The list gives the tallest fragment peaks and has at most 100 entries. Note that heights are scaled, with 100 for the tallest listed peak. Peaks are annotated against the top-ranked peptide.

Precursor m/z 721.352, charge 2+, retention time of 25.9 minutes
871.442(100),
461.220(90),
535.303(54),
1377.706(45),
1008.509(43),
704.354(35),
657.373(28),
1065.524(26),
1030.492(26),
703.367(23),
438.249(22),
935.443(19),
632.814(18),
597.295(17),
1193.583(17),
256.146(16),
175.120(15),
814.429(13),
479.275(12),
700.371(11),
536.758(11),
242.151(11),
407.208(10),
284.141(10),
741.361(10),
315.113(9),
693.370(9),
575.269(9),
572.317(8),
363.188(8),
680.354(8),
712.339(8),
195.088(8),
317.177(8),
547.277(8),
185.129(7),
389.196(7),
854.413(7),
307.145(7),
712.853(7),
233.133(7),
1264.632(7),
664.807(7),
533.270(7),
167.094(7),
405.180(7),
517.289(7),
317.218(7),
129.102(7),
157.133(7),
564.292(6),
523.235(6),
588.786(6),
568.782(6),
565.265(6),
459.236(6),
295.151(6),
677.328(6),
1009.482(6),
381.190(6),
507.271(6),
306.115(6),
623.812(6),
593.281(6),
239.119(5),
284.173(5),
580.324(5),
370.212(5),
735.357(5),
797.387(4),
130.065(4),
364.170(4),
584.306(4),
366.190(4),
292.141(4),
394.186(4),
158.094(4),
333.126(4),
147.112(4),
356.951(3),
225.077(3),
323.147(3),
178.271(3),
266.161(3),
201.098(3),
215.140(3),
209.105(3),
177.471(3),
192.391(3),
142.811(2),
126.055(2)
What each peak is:
y1+ 175.120
y4+ 523.235
y8+ 935.443
y9++ 536.758
y10++ 565.265
y13++ 664.807
b2+ 185.129
b3+ 242.151
b5+ 370.212
b6+ 507.271
b7+ 564.292
y1-NH3+ 158.094
y4-CH4SO+ 459.236
y5-CH4SO+ 572.317
y8-CH4SO+ 871.442
y9-CH4SO+ 1008.509
y10-CH4SO+ 1065.524
y10-CH4SO++ 533.270
y12-CH4SO+ 1193.583
y13-CH4SO++ 632.814
a2+ 157.133
a6+ 479.275
Proposed peptide: IAGAGHGNQINSM[Oxidation]R
Est. probability: 0.90
Mods: oxidation on M13
Monoisotopic mass: 1440.6892 Da
Bonds covered: 9 of 13
Observed mass: 1440.689 Da

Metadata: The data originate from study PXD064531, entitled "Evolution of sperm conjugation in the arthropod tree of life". Spermatostyles microdissected from seminal vesicles, sperm removed, solubilised in Laemmli buffer, separated by SDS-PAGE into 4 slices, in-gel trypsin digestion; nanoLC C18 90 min gradient on Orbitrap Fusion Lumos, data-dependent top-20 CID MS/MS. The protease here was trypsin. The spectra were recorded on Orbitrap Fusion Lumos.